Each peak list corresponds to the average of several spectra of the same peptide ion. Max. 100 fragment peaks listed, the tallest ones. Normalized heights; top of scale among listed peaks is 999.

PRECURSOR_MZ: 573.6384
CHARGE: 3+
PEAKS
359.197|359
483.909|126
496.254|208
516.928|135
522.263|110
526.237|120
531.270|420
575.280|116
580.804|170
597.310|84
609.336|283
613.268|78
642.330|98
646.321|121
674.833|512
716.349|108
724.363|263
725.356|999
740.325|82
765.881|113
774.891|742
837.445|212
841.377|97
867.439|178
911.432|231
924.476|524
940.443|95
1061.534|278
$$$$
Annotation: y3 359.197 | y4 496.254 | y5 609.336 | y6 724.363 | y7 837.445 | y8 924.476 | y9 1061.534 | y9^2 531.270 | y10^2 580.804 | y11^2 646.321 | y12^2 674.833 | y13^2 725.356 | y13^3 483.909 | y14^2 774.891 | y14^3 516.928 | y9-18^2 522.263 | y13-18^2 716.349 | y14-18^2 765.881
Proposed peptide: GIVTGMVHSIDIHPSR
Conf.: confident
PTMs: none
Molecular formula: C74H123N23O22S
Calculated mass: 1717.8934 Da
Matched intensity: 83%
Order taken from the database: G1-I2, P14-R16

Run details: Species: Zea mays. Fragmentation used: CID.